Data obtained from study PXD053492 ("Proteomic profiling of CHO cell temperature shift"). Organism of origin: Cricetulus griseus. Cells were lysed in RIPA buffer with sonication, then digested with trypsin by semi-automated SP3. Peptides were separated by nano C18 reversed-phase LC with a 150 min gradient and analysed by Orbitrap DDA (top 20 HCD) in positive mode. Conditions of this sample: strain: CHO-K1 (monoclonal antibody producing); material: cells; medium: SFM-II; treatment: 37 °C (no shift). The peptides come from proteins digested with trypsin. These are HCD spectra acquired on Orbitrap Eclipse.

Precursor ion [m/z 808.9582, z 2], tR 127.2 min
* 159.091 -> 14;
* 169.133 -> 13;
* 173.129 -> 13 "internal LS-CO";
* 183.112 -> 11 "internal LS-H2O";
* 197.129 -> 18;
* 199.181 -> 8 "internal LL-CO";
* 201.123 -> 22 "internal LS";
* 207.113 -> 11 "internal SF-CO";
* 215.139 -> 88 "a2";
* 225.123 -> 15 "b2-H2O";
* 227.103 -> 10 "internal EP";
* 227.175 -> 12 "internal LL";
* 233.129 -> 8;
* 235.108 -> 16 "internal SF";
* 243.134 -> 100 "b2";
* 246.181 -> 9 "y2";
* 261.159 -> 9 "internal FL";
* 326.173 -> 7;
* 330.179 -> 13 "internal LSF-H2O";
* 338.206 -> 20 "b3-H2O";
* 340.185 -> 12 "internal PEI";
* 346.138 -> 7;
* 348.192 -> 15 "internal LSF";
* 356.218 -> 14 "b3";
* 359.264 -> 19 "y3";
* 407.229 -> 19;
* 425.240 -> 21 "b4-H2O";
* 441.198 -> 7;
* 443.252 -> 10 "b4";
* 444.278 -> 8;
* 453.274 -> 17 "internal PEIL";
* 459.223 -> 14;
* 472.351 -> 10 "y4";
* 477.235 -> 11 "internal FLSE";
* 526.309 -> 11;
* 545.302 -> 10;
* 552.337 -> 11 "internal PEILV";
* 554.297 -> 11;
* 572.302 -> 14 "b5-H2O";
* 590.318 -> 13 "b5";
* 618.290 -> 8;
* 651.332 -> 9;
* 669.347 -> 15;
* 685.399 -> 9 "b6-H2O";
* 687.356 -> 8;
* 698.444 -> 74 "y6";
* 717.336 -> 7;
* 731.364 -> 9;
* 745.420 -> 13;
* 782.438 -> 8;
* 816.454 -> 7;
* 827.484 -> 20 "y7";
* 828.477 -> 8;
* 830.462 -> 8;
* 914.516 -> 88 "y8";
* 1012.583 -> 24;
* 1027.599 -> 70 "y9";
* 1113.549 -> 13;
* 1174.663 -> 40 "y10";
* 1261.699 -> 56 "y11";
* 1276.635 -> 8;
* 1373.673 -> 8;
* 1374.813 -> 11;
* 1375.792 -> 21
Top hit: ELLSFLSEPEILVK (99%)
Calculated monoisotopic mass: 1615.9073 Da; Precursor error: -3.4 ppm; Share of listed intensity explained: 73%; Backbone bonds with an ion: 10 of 13; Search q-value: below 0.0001; Observed mass: 1615.902 Da